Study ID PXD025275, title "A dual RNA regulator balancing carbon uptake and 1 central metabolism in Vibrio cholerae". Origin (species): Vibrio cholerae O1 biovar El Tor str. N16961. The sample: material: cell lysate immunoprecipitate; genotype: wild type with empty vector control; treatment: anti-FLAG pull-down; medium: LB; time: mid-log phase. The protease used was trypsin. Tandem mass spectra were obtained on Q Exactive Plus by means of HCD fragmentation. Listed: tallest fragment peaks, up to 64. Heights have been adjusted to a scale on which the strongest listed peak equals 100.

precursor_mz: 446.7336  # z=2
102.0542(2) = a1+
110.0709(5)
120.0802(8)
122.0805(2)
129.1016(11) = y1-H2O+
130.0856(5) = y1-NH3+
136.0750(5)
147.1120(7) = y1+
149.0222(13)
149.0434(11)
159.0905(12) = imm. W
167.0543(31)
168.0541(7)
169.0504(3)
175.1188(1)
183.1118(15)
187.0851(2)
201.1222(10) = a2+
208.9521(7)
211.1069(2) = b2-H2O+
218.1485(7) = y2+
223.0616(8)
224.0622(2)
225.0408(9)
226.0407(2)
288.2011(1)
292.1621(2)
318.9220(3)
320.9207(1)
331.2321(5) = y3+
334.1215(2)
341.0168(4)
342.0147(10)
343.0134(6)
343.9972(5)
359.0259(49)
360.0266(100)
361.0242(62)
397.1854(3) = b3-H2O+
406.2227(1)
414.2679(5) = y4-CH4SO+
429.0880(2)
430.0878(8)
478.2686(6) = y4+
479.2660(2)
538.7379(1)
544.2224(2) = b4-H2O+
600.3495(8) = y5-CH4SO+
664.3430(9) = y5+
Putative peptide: EVWM[Oxidation]LAK [probable]
Mods: oxidation on M4 | Formula: C41H65N9O11S | Theoretical neutral mass: 891.4524 Da | Precursor neutral mass: 891.453 Da | Stretches of unproven order: E1-V2